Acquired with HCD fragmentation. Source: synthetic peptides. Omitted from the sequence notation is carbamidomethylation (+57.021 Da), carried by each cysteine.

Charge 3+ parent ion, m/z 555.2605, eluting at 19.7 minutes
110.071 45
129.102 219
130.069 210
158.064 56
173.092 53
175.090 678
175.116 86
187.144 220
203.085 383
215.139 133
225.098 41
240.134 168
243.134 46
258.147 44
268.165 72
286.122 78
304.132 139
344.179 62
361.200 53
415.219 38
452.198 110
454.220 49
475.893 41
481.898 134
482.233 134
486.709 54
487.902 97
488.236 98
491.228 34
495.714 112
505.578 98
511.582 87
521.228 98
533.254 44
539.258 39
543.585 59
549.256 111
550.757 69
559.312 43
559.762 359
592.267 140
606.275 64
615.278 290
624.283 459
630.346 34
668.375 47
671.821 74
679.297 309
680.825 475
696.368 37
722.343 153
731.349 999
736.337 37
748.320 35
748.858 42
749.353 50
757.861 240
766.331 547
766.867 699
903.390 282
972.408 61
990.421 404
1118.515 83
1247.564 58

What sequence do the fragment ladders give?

The 3+ precursor ion, m/z 555.2605, has neutral mass 1662.760 Da.

Here is the y series, read from the C-terminus and starting from water plus a proton (19.018):
y1 175.116: +156.098 = R
y2 361.200: +186.084 = W
y3 521.228: +160.028 = C(+57.02)
y4 592.267: +71.039 = A
y5 679.297: +87.030 = S
y6 766.331: +87.034 = S
y7 903.390: +137.059 = H
y8 990.421: +87.031 = S
y9 1118.515: +128.094 = K
y10 1247.564: +129.049 = E
From: last y ion; to: whole peptide (MH+); difference: 416.20 = a gap, left open

b ladder, read from the N-terminal end, beginning with a proton (1.007):
b2 203.085: +202.078 = possibly A + M, or D + S, or T + T
b3 304.132: +101.047 = T

The complement of y 1247.564 lies 113.08 from b 304.132: L/I

Combined: [202.078 Da]TLEKSHSSACWR. These steps give only the mass of each gap. L = Leu or Ile.

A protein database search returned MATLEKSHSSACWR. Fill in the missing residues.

MA weighs 202.078, for the gap of 202.078.
Whole peptide: calculated 1662.761 Da, measured 1662.760.

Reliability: very high
Assigned peaks: 175.116 = y1 +R, 361.200 = y2 +W, 521.228 = y3 +C, 592.267 = y4 +A, 679.297 = y5 +S, 766.331 = y6 +S, 903.390 = y7 +H, 452.198 = y7²⁺, 990.421 = y8 +S, 495.714 = y8²⁺, 1118.515 = y9 +K, 559.762 = y9²⁺, 1247.564 = y10 +E, 624.283 = y10²⁺, 680.825 = y11²⁺ +L, 454.220 = y11³⁺, 731.349 = y12²⁺ +T, 487.902 = y12³⁺, 766.867 = y13²⁺ +A, 511.582 = y13³⁺, 203.085 = b2 +MA, 304.132 = b3 +T, 748.320 = y6-H2O, 972.408 = y8-H2O, 486.709 = y8-H2O²⁺, 550.757 = y9-H2O²⁺, 615.278 = y10-H2O²⁺, 671.821 = y11-H2O²⁺, 722.343 = y12-H2O²⁺, 757.861 = y13-H2O²⁺, 286.122 = b3-H2O, 175.090 = a2, 549.256 = prec-H2O³⁺, 173.092 = internal AT, 187.144 = internal TL-CO, 215.139 = internal TL, 225.098 = internal SH, 240.134 = internal EK-H2O, 243.134 = internal LE, 258.147 = internal EK, 344.179 = internal TLE, 415.219 = internal ATLE, 482.233 = internal EKSH, 110.071 = imm H, 488.236 = y12³⁺+i